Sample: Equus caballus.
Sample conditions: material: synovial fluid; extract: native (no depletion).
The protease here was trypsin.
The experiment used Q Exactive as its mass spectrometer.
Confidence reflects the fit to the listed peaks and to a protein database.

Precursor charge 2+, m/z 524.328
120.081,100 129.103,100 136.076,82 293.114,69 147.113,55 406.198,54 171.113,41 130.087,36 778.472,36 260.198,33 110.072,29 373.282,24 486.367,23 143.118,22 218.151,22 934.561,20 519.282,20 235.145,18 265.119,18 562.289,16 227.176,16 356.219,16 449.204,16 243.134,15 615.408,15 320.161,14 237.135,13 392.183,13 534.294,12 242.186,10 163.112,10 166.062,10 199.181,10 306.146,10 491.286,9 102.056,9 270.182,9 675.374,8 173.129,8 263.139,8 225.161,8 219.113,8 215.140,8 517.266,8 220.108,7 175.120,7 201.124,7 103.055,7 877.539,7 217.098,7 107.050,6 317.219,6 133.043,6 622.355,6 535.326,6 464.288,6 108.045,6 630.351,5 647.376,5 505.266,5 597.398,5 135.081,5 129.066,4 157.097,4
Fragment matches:
102.056 → E immonium
129.103 → y1-H2O
130.087 → y1-NH3
136.076 → Y immonium
143.118 → a2
147.113 → y1
171.113 → b2
242.186 → a3
260.198 → y2
270.182 → b3
320.161 → internal GVY
356.219 → internal ELL
373.282 → y3
392.183 → internal VYE
406.198 → internal YEL
449.204 → internal GVYE
486.367 → y4
505.266 → internal VYEL
519.282 → internal YELL
534.294 → a5
562.289 → b5
597.398 → y5-H2O
615.408 → y5
647.376 → a6
675.374 → b6
778.472 → y6
877.539 → y7
934.561 → y8
Leading candidate: LGVYELLLK
Probability: 99%
Formula: C51H86N10O13
Calculated mass: 1046.6376 Da
Bond coverage: 8 of 8
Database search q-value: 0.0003
Source protein: Inter-alpha-trypsin inhibitor heavy chain 4 (ITIH4, A0A3Q2H3F6)
Position in protein: 230-238
Order taken from the database: none